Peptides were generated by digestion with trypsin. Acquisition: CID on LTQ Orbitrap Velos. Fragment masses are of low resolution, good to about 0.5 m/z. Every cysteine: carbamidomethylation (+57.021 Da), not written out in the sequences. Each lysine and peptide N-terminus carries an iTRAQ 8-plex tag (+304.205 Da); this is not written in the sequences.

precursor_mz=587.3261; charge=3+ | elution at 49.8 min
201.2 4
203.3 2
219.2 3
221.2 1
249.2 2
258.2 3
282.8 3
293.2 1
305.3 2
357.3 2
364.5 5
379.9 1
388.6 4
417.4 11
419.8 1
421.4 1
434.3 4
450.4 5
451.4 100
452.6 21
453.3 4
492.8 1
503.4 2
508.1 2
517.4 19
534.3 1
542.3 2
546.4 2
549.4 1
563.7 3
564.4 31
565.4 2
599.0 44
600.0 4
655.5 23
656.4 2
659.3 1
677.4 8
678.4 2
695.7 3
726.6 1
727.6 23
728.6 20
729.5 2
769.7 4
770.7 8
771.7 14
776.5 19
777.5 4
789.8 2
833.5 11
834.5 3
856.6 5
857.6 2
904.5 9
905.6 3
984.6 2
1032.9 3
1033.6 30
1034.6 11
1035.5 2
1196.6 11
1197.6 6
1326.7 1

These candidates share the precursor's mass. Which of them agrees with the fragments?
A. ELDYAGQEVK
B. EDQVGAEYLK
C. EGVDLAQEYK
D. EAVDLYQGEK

B, sequence EDQVGAEYLK.

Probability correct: 99%
Interpreted peaks: 282.8 [y_2++], 364.5 [y_3++], 417.4 [b_5++], 434.3 [b_1], 451.4 [y_1], 452.6 [y_1 isotope], 517.4 [b_7++], 542.3 [y_7++], 549.4 [b_2], 564.4 [y_2], 565.4 [y_2 isotope], 599.0 [b_8++], 655.5 [b_9++], 677.4 [b_3], 678.4 [b_3 isotope], 727.6 [y_3], 776.5 [b_4], 777.5 [b_4 isotope], 833.5 [b_5], 834.5 [b_5 isotope], 856.6 [y_4], 857.6 [y_4 isotope], 904.5 [b_6], 905.6 [b_6 isotope], 984.6 [y_6], 1033.6 [b_7], 1034.6 [b_7 isotope], 1196.6 [b_8], 1197.6 [b_8 isotope]